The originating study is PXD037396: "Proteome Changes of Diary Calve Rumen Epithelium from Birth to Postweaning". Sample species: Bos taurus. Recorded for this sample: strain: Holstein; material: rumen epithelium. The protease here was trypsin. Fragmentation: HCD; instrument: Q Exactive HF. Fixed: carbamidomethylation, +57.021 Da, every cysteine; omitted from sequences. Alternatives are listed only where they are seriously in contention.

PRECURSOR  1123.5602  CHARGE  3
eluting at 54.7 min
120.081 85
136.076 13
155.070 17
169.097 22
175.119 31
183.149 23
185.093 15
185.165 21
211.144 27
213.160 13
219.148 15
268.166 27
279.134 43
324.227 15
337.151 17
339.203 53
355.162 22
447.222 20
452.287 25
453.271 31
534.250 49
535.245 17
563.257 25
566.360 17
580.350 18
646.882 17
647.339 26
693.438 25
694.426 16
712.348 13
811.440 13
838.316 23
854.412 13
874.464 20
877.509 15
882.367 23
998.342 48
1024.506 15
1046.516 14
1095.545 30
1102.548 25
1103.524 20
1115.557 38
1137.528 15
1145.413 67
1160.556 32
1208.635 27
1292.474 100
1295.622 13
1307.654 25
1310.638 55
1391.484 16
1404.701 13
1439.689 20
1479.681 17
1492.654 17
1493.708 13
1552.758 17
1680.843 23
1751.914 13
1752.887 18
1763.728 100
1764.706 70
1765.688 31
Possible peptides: {"LVPLQIQLTTLGNLTPSSTVFFCCDMQER": "90%"}
Modified residues: only the fixed ones; Chemical formula: C147H238N38O46S3; Calculated mass: 3367.6615 Da; Share of listed intensity explained: 35%; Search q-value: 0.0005; From protein: Isochorismatase domain-containing protein 1 (ISOC1, A6QLY4); Residues: 97-125; Observed mass: 3367.659 Da; Residues the ladder does not order: L1-V2, P3-T15, P16-V20, C24-D25, M26-E28
Ions assigned: Imm-F = 120.08, y1 = 175.12, a2 = 185.17, b2 = 213.16, internal PLQ = 339.20, internal PLQI = 452.29, y4 = 563.26, y6 = 838.32, y14(2+) = 882.37, y7 = 998.34, y8 = 1145.41, y9 = 1292.47, y14 = 1763.73